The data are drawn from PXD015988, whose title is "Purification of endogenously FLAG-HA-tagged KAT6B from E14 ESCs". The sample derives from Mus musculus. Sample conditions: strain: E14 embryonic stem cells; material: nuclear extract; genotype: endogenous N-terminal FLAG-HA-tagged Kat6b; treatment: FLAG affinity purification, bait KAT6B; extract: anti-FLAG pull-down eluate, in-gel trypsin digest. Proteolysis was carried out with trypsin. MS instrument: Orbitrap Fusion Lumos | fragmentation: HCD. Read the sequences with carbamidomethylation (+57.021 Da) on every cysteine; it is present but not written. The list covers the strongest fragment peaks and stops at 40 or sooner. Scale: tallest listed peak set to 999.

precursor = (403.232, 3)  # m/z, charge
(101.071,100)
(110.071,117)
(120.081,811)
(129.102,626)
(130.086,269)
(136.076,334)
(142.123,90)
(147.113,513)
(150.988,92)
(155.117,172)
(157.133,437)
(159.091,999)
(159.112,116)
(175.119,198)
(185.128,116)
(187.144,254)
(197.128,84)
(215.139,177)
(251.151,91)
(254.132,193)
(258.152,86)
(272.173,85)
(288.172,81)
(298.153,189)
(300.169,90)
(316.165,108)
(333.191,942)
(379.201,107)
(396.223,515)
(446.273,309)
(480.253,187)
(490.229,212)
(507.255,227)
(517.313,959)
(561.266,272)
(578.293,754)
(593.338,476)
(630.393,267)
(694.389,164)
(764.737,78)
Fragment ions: y1 (147.113), y2 (333.191), y3 (446.273), y4 (517.313), y5 (630.393), b3 (379.201), b4 (507.255), b4++ (254.132), b5 (578.293), y1-H2O (129.102), y1-NH3 (130.086), y2-NH3 (316.165), b4-NH3 (490.229), b5-NH3 (561.266), internal AL-CO (157.133), internal AL (185.128), internal LW-CO (272.173), internal LW (300.169), imm Q (101.071), imm Y (136.076), imm W (159.091)
Shortlist: {"KSYQALALWK": 0.99}
PTMs: none | Elemental formula: C58H90N14O14 | Intensity explained: 67% | Bonds covered: 7 of 9 | Source protein: Nuclear pore complex protein Nup155 (Nup155, Q99P88) | Position in protein: 787-796